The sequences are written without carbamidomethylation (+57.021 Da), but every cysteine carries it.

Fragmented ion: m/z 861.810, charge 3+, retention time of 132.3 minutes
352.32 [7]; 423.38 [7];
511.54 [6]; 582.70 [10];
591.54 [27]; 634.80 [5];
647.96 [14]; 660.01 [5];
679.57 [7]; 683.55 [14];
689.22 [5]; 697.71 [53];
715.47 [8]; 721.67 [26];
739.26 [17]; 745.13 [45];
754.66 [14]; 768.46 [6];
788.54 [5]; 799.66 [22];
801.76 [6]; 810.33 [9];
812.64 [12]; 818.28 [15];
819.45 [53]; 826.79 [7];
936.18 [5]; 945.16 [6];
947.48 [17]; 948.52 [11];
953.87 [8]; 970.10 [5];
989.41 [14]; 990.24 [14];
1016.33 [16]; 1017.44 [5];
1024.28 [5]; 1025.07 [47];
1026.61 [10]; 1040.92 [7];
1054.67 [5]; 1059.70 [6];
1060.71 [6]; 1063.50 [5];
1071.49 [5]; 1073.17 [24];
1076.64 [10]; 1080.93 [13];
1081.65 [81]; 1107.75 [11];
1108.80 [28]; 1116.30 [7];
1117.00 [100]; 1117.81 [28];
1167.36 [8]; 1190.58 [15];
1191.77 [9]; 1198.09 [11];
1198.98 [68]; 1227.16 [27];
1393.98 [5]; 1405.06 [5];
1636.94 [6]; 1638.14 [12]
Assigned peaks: 352.32 = y3 | 423.38 = y4 | 947.48 = y10 | 1076.64 = y11 | 1190.58 = y12 | 1063.50 = y21^2 | 1198.98 = y24^2 | 591.54 = b12^2 | 647.96 = b13^2 | 1393.98 = b14 | 697.71 = b14^2 | 754.66 = b15^2 | 1636.94 = b16 | 819.45 = b16^2 | 953.87 = b19^2 | 989.41 = b20^2 | 1080.93 = b22^2 | 1117.00 = b23^2 | 1198.09 = b24^2 | 1227.16 = b25^2 | 1054.67 = y21-H2O^2 | 1107.75 = b23-H2O^2 | 810.33 = b16-H2O^2 or b16-NH3^2 | 948.52 = y10 iso1 | 1191.77 = y12 iso1
Best hit: DAGTIAGLNVIRIVNEPTAAAIAYGL
Confidence in the match: 99%
Mods: none
Backbone bonds with an ion: 13 of 25
From protein: Endoplasmic reticulum chaperone BiP (bip1, P36604)
Residues: 191-216
Protein's organism: Schizosaccharomyces pombe
Observed mass: 2582.408 Da

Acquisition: Organism of origin: Schizosaccharomyces pombe OY26. Sample details: strain: oy26; material: whole cell lysate; extract: in-gel digest with AspN. Proteins were subjected to digestion with Asp-N. The spectra come from LTQ Orbitrap Elite, and fragmentation was by CID. Expect fragment mass errors of up to 0.5 m/z.